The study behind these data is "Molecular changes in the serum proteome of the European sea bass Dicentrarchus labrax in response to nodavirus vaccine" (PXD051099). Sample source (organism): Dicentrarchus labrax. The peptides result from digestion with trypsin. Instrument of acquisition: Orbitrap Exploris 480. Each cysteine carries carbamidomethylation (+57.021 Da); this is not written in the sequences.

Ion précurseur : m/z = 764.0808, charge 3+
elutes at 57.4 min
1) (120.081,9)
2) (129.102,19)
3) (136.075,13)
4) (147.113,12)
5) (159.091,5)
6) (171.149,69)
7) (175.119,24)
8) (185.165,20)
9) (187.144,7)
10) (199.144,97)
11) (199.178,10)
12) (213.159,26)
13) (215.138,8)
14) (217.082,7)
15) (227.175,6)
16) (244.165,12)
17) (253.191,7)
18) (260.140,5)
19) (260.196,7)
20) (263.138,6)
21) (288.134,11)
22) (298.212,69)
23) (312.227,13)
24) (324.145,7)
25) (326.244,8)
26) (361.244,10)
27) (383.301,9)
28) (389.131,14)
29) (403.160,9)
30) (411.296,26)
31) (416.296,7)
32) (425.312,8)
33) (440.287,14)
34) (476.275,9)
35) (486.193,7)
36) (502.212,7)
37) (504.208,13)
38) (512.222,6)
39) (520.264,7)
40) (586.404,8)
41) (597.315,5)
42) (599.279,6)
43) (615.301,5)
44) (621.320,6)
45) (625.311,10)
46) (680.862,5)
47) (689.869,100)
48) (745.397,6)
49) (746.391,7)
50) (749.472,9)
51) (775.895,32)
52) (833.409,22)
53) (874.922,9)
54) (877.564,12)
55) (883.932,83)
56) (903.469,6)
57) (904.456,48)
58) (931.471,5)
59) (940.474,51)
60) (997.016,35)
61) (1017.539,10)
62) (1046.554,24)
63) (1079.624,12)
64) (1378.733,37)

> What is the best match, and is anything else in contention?
VVVLITDGDPSDSDKYGIIKR (confidence 99%)

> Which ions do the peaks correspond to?
136.08 = immonium Y; 171.15 = a2; 175.12 = y1; 185.17 = internal-VL-CO; 187.14 = internal-IT-CO; 199.14 = b2; 213.16 = internal-VL; 215.14 = internal-IT; 217.08 = internal-TD; 227.18 = internal-LI; 298.21 = b3; 312.23 = internal-VVL; 326.24 = internal-VLI; 383.30 = a4; 389.13 = internal-TDGD; 411.30 = b4; 416.30 = y3; 425.31 = internal-VVLI; 586.40 = y5; 680.86 = y12-H2O++; 689.87 = y12++; 749.47 = y6; 775.90 = y14++; 833.41 = y15++; 874.92 = y16-H2O++; 877.56 = y7; 883.93 = y16++; 931.47 = y17-H2O++; 940.47 = y17++; 997.02 = y18++; 1046.55 = y19++; 1079.62 = y9; 1378.73 = y12

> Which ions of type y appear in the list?
y1, y3, y5, y6, y7, y9, y12, y14, y15, y16, y17, y18 and y19.

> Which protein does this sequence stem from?
VWFA domain-containing protein (zmp:0000001082, A0A8P4G888), residues 262 to 282 (shared; other genes: 3).

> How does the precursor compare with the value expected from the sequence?
Referenced to the computed m/z of 764.0812, the error is -0.5 ppm.

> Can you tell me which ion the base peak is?
m/z 689.869 is assigned as y12++, that is, the last 12 residues (PSDSDKYGIIKR), charge 2+.